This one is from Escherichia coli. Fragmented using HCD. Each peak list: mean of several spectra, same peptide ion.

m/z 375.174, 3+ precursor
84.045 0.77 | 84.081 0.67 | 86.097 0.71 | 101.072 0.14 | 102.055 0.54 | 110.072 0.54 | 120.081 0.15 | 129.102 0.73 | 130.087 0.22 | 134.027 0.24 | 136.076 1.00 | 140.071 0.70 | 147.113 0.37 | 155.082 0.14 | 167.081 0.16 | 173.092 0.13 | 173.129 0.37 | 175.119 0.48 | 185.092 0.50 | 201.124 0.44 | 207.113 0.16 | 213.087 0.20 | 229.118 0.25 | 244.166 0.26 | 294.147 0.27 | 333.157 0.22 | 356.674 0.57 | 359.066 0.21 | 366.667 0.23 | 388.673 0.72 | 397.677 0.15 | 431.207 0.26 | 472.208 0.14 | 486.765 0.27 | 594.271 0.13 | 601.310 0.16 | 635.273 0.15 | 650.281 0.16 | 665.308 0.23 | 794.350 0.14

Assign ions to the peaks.
147.113 y1, 294.147 y2, 431.207 y3, 594.271 y4, 665.308 y5, 333.157 y5^2, 794.350 y6, 397.677 y6^2, 129.102 y1-H2O, 130.087 y1-NH3, 601.310 y5-CH4SO, 388.673 y6-H2O^2, 213.087 b2-H2O, 102.055 a1, 84.045 imm E-H2O, 84.081 imm K-NH3, 110.072 imm H, 136.076 imm Y

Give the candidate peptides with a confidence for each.
ETVEAYHM[Oxidation]K, near certain